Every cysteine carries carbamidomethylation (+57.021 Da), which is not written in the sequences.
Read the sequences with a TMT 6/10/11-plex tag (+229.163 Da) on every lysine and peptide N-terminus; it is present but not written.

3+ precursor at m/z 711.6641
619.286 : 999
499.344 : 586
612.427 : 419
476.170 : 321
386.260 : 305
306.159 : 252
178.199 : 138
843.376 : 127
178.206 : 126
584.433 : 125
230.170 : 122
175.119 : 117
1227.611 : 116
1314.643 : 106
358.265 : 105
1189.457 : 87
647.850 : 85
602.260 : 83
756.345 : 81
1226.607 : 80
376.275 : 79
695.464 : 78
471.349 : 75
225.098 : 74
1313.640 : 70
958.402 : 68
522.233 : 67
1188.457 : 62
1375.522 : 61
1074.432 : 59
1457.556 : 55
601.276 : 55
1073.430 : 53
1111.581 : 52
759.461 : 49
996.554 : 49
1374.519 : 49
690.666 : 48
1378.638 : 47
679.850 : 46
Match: GVIIM[Oxidation]GEDDDSHPSEMR - 0.99
Modified residues: oxidation on M5
Formula: C84[13C]4H142N23[15N]O33S2
Calculated mass: 2131.9717 Da
Precursor mass error: -0.6 ppm
Intensity explained: 84%
Bonds covered: 13 of 16
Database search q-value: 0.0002
Organism: Mus musculus
Neutral mass: 2131.970 Da
Residues whose order the peaks leave open: G1-V2, G6-E7, S14-E15
Ion assignments:
619.286 : 999 y5
499.344 : 586 b3
612.427 : 419 b4
476.170 : 321 ?
386.260 : 305 b2
306.159 : 252 y2
178.199 : 138 ?
843.376 : 127 y7
178.206 : 126 ?
584.433 : 125 a4
230.170 : 122 intact tag
175.119 : 117 y1
1227.611 : 116 b10-64 isotope
1314.643 : 106 b11-64 isotope
358.265 : 105 a2
1189.457 : 87 y10 isotope
647.850 : 85 ?
602.260 : 83 y5-17
756.345 : 81 y6
1226.607 : 80 b10-64
376.275 : 79 ?
695.464 : 78 b5-64
471.349 : 75 a3
225.098 : 74 internal-SH
1313.640 : 70 b11-64
958.402 : 68 y8
522.233 : 67 y4
1188.457 : 62 y10
1375.522 : 61 y12 isotope
1074.432 : 59 y9 isotope
1457.556 : 55 y13-64
601.276 : 55 y5-18
1073.430 : 53 y9
1111.581 : 52 b9-64
759.461 : 49 b5
996.554 : 49 b8-64
1374.519 : 49 y12
690.666 : 48 ?
1378.638 : 47 ?
679.850 : 46 ?

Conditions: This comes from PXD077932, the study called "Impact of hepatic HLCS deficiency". Sample species: Mus musculus. Sample conditions: run type: fraction series; material: liver; genotype: Hlcs floxed; time: 24 h fasted; tmt mix: eGFP-injected control and iCre-injected Hlcs liver knockout; fraction: 24. The enzyme used for digestion was trypsin. MS2 spectra: HCD, acquired on Orbitrap Fusion Lumos.